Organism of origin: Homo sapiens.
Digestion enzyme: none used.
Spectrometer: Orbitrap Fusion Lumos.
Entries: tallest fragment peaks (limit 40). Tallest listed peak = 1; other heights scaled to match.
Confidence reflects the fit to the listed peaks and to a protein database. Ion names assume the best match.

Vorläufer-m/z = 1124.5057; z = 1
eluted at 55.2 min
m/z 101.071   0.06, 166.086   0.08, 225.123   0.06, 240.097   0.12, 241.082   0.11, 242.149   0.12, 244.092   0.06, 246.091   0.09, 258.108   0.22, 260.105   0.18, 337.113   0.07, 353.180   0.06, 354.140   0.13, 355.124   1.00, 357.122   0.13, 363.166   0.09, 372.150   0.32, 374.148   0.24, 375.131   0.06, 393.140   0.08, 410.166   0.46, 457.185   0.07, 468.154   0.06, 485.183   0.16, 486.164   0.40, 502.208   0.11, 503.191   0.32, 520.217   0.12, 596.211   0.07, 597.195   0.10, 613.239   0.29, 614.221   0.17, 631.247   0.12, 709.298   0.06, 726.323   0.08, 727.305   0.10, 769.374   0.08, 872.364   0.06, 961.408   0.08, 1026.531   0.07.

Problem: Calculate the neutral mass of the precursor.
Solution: With 1.00728 as the proton mass, (m/z − 1.00728) × 1 = 1123.498 Da.

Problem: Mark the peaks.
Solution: 166.086 (y1); 258.108 (b2); 372.150 (b3); 503.191 (b4); 631.247 (b5); 363.166 (y3-H2O); 485.183 (b4-H2O); 486.164 (b4-NH3); 613.239 (b5-H2O); 614.221 (b5-NH3); 726.323 (b6-H2O); 727.305 (b6-NH3); 101.071 (a1); 357.122 (internal-ENM-H2O); 374.148 (internal-NMQ); 375.131 (internal-ENM)

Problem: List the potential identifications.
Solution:
  QENMQIQSF [0.99]

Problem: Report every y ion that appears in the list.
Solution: y1.

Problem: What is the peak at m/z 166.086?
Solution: m/z 166.086, ion y1, the last residue (F), charge 1+.